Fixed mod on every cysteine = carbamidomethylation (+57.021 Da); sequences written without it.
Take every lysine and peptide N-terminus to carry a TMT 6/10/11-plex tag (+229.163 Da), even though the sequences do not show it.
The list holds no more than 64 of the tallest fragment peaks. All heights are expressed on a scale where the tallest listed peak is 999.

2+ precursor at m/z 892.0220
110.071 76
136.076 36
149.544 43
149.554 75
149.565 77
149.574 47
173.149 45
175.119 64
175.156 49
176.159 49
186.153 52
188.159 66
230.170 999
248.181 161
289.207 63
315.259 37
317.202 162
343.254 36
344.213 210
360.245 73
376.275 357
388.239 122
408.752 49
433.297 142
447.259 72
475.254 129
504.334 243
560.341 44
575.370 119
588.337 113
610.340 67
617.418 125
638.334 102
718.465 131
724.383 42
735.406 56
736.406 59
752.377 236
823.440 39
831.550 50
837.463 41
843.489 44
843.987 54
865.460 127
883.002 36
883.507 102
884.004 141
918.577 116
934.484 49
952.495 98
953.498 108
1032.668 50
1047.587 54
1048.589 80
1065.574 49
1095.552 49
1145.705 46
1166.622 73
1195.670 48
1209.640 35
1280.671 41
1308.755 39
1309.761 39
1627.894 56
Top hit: SASYNLSLTLQK - 99%
Elemental formula: C74[13C]8H137N17[15N]2O24
Mass error: +0.1 ppm
Cleavages seen: 10 of 11
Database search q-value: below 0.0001
Precursor neutral mass: 1782.029 Da
Residues the ladder does not order: S3-Y4
Explained peaks: y1 376.275 | y2 504.334 | y3 617.418 | y4 718.465 | y5 831.550 | y6 918.577 | y8 1145.705 | b1 317.202 | b2 388.239 | b4 638.334 | b5 752.377 | b6 865.460 | b7 952.495 | b8 1065.574 | b9 1166.622 | b7-H2O 934.484 | a1 289.207 | a2 360.245 | a4 610.340 | a5 724.383 | a6 837.463 | parent-NH3++ 883.507 | immonium Y 136.076 | cleaved tag 230.170 | parent-NH3++ M+1 884.004 | b7 M+1 953.498

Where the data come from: Sample source (organism): Sus scrofa domesticus. Myocardial proteins were digested with trypsin on 30K filters and labelled with TMT10plex. Peptides were separated on a 50 cm C18 nano-column with a 300 min gradient and analysed on an Orbitrap Fusion by DDA with HCD fragmentation. Recorded for this sample: strain: Large White; material: myocardial tissue. The peptides come from proteins digested with trypsin. The measurements used Orbitrap Fusion as the mass spectrometer and HCD for fragmentation.